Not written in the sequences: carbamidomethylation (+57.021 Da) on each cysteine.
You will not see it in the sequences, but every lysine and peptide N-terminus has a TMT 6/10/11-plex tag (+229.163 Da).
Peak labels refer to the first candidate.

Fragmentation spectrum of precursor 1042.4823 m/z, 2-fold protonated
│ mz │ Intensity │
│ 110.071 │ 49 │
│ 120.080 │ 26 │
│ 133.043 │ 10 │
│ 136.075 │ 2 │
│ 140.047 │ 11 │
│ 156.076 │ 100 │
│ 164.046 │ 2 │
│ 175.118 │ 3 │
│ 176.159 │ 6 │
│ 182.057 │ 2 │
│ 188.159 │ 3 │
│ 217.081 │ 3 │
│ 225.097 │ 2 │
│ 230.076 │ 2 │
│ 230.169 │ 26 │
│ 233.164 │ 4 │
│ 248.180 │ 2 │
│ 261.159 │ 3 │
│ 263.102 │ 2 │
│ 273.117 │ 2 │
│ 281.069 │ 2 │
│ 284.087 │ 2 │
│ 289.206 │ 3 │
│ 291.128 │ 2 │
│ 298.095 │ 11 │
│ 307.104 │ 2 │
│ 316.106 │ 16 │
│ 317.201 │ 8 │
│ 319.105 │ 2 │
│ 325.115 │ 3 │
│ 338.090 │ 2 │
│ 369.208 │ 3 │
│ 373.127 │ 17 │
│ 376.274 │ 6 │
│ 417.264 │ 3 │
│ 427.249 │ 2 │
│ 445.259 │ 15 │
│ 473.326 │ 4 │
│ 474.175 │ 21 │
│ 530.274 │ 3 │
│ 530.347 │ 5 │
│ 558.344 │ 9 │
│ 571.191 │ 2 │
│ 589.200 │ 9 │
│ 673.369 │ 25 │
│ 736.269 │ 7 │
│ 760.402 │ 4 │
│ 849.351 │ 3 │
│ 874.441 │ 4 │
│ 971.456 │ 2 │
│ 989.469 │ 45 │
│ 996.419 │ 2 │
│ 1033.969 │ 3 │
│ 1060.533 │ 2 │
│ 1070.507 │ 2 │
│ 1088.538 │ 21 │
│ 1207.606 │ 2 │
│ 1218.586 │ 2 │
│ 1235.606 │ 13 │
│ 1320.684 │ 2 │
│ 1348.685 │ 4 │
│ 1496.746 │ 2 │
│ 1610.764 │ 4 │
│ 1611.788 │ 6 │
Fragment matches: 156.076 -> y1, 316.106 -> y2, 373.127 -> y3, 474.175 -> y4, 589.200 -> y5, 736.269 -> y6, 849.351 -> y7, 996.419 -> y8, 317.201 -> b1, 445.259 -> b2, 558.344 -> b3, 673.369 -> b4, 760.402 -> b5, 874.441 -> b6, 989.469 -> b7, 1088.538 -> b8, 1235.606 -> b9, 1348.685 -> b10, 298.095 -> y2-H2O, 571.191 -> y5-H2O, 427.249 -> b2-H2O, 971.456 -> b7-H2O, 1218.586 -> b9-NH3, 289.206 -> a1, 417.264 -> a2, 530.347 -> a3, 1207.606 -> a9, 1033.969 -> p-NH3^2, 217.081 -> int. DT, 230.076 -> int. ND, 233.164 -> int. FL-CO, 261.159 -> int. FL, 263.102 -> int. FD, 319.105 -> int. TGC, 110.071 -> Imm-H, 120.080 -> Imm-F, 133.043 -> Imm-C(cam), 230.169 -> tag ion
Match: SQLDSNDVFLFDTGCH
Estimated confidence: 99%
Error: -0.9 ppm
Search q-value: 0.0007
Measured neutral mass: 2082.950 Da
Cleavage: one end was not made by the enzyme
Stretches of unproven order: none

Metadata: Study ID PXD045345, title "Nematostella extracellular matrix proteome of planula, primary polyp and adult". The material is from Nematostella vectensis. Sample conditions: material: decellularized mesoglea (extracellular matrix). Proteolysis: trypsin. The instrument was Q Exactive.